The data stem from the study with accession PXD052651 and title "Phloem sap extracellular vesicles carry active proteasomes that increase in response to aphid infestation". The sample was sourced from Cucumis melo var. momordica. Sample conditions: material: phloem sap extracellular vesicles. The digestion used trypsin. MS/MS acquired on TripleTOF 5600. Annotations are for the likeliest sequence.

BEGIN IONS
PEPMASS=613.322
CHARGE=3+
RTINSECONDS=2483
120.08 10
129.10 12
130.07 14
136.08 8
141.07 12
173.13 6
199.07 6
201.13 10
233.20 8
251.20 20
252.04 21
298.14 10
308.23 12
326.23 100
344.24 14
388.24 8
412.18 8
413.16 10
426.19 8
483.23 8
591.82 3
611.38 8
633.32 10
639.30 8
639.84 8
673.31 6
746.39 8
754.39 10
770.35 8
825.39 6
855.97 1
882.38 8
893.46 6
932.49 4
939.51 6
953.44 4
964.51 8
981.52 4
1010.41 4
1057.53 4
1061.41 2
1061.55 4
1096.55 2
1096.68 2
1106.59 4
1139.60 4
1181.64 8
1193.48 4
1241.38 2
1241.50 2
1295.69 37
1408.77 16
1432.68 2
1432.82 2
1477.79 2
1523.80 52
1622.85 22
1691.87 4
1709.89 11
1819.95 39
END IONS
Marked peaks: 120.08 is imm. F | 199.07 is b(2)-NH3 | 298.14 is b(3)-NH3 | 388.24 is y(3) | 412.18 is b(4)-H2O | 633.32 is y(5)-NH3 | 639.30 is b(6)-H2O | 639.84 is y(11)-NH3(2+) | 746.39 is y(6)-NH3 | 893.46 is y(7)-NH3 | 964.51 is y(8)-NH3 | 981.52 is y(8) | 1057.53 is b(10)-H2O | 1181.64 is y(10) | 1295.69 is y(11) | 1408.77 is y(12) | 1523.80 is y(13) | 1622.85 is y(14) | 1691.87 is y(15)-H2O | 1709.89 is y(15)
Proposed peptides: {"QSVDLNSIAFLFDGRR": "firm, 99%"}
Modifications: none | Formula: C81H128N24O25 | Monoisotopic mass: 1836.9482 Da | Cleavages seen: 8 of 15 | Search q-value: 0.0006 | Observed mass: 1836.944 Da